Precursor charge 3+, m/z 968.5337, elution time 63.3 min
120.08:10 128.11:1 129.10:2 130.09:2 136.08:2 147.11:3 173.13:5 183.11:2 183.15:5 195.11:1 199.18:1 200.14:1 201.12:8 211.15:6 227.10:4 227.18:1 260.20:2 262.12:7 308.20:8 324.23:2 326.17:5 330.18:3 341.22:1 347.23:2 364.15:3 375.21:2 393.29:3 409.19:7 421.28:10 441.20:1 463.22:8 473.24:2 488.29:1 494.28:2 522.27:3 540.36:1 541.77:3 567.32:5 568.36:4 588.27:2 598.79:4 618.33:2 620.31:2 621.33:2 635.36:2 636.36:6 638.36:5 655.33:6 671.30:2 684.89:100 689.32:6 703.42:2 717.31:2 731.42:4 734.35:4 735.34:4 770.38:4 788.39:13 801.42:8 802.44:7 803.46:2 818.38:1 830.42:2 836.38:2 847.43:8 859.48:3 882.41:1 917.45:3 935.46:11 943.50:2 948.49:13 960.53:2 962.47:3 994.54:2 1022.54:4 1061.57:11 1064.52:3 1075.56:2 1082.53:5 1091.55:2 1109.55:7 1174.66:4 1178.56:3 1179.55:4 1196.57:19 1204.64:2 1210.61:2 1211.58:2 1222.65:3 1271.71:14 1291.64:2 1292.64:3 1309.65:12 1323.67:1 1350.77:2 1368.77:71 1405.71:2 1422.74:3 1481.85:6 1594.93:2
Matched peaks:
  147.11 y1
  260.20 y2
  347.23 y3
  567.32 y5
  638.36 y6
  801.42 y7
  948.49 y8
  1061.57 y9
  1174.66 y10
  1271.71 y11
  636.36 y11 2+
  1368.77 y12
  684.89 y12 2+
  1481.85 y13
  1594.93 y14
  201.12 b2
  463.22 b4
  689.32 b6
  788.39 b7
  935.46 b8
  1082.53 b9
  1196.57 b10
  1309.65 b11
  1422.74 b12
  129.10 y1-H2O
  130.09 y1-NH3
  621.33 y6-NH3
  183.11 b2-H2O
  330.18 b3-H2O
  671.30 b6-H2O
  770.38 b7-H2O
  917.45 b8-H2O
  1064.52 b9-H2O
  1178.56 b10-H2O
  1179.55 b10-NH3
  1291.64 b11-H2O
  1292.64 b11-NH3
  1405.71 b12-NH3
  173.13 a2
  183.15 internal-LP-CO
  195.11 internal-PP
  199.18 internal-IL-CO
  211.15 internal-LP
  227.10 internal-PE
  227.18 internal-IL
  262.12 internal-FN
  308.20 internal-LPP
  324.23 internal-LLP
  326.17 internal-PEV
  341.22 internal-NIL
  364.15 internal-TFD
  375.21 internal-FNI
  409.19 internal-FFN
  421.28 internal-LLPP
  441.20 internal-DPEV
  473.24 internal-PEVF
  488.29 internal-FNIL
  522.27 internal-FFNI
  568.36 internal-PPIIF
  620.31 internal-PEVFF
  731.42 internal-PPIIFY
  120.08 F immonium
  136.08 Y immonium
Candidate peptides: {"VTFDPEVFFNILLPPIIFYAGYSLK": "near certain"}
Modifications: none
Molecular formula: C146H211N27O35
Precursor error: +8.0 ppm
Matched intensity: 82%
Backbone bonds with an ion: 20 of 24
From protein: Sodium/hydrogen exchanger 6 (SLC9A6, Q92581)
Residues: 176-200
Species: Homo sapiens
Observed mass: 2902.579 Da
Order taken from the database: V1-T2, F3-D4, P5-E6, G21-Y22

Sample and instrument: In terms of species, the sample is from Homo sapiens. Peptides were produced with trypsin as the protease. Acquired with HCD fragmentation.